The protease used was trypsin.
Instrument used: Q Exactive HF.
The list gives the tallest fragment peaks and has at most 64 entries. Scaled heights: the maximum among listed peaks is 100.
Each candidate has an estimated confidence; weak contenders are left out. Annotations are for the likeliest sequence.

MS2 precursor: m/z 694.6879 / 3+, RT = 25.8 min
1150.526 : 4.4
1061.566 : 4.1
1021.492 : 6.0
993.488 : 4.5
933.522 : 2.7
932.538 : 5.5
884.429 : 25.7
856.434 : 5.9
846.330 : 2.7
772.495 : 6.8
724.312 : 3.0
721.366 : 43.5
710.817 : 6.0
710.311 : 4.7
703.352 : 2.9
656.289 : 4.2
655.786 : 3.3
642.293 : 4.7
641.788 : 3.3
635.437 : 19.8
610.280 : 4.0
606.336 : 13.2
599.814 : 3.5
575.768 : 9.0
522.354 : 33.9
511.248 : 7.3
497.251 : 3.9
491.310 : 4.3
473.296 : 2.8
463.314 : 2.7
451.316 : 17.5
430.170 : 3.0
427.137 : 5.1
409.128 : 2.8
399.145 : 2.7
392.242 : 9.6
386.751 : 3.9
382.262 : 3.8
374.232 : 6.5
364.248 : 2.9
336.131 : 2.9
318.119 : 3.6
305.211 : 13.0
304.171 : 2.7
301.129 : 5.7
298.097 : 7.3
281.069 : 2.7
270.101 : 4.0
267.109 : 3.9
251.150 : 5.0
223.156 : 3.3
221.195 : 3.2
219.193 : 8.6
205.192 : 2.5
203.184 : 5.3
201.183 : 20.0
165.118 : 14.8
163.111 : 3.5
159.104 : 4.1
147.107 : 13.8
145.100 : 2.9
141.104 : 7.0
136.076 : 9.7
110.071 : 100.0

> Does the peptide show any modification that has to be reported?
Yes, the peptide has an iTRAQ 8-plex tag on the N-terminus, carbamidomethylation on C8 and an iTRAQ 8-plex tag on K12.

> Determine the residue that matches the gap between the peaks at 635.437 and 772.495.
Taking the difference yields 137.058, in agreement with histidine (H), residue mass 137.059.

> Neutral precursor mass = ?
With 1.00728 as the proton mass, (m/z − 1.00728) × 3 = 2081.042 Da.

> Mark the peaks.
y1 = 451.316, y2 = 522.354, y3 = 635.437, y4 = 772.495, y4^2+ = 386.751, y6 = 1061.566, y7^2+ = 599.814, b1 = 392.242, b2 = 491.310, b3 = 606.336, b4 = 721.366, b5 = 884.429, b6 = 1021.492, b6^2+ = 511.248, b7 = 1150.526, b7^2+ = 575.768, b8^2+ = 655.786, b9^2+ = 724.312, b2-H2O = 473.296, b4-H2O = 703.352, a1 = 364.248, a2 = 463.314, a5 = 856.434, a6 = 993.488, internal-HL-CO = 223.156, internal-HL = 251.150, internal-HE = 267.109, internal-C[+57.0215]H-CO = 270.101, internal-C[+57.0215]H = 298.097, internal-YH = 301.129, internal-HEC[+57.0215]-H2O = 409.128, internal-HEC[+57.0215] = 427.137, internal-YHE = 430.170, immonium H = 110.071, immonium Y = 136.076, intact tag = 305.211, b8^2+ iso1 = 656.289

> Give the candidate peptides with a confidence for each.
[+304.2054]-SVDDYHEC[+57.0215]HLAK[+304.2054] (secure)

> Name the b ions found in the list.
b1, b2, b3, b4, b5, b6, b7, b8 and b9.